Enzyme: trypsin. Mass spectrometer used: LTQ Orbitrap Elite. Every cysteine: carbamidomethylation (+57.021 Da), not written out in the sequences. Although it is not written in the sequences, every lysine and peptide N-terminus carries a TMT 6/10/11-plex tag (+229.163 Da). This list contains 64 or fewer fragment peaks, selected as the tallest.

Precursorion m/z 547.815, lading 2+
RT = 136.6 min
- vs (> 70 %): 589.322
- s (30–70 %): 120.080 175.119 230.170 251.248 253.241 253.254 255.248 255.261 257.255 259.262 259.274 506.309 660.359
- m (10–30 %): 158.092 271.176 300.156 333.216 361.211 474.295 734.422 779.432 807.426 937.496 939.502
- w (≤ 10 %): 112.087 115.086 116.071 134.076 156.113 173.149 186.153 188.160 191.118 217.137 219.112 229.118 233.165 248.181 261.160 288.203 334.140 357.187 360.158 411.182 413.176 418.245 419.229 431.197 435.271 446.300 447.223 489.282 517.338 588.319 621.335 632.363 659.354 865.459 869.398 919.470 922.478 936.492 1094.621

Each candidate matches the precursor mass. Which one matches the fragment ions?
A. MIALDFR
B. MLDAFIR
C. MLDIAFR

B, MLDAFIR. Series b and y, matched ions: 5 for A, 11 for B and 7 for C.

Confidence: 99%
Peak identities: 175.119: y1 | 288.203: y2 | 435.271: y3 | 506.309: y4 | 621.335: y5 | 734.422: y6 | 361.211: b1 | 474.295: b2 | 589.322: b3 | 660.359: b4 | 807.426: b5 | 158.092: y1-NH3 | 271.176: y2-NH3 | 418.245: y3-NH3 | 489.282: y4-NH3 | 333.216: a1 | 446.300: a2 | 632.363: a4 | 779.432: a5 | 1094.621: precursor | 191.118: int(AF-CO) | 219.112: int(AF) | 229.118: int(LD) | 233.165: int(FI-CO) | 261.160: int(FI) | 300.156: int(LDA) | 334.140: int(DAF) | 447.223: int(LDAF) | 112.087: immonium R-NH3 | 120.080: immonium F | 230.170: tag ion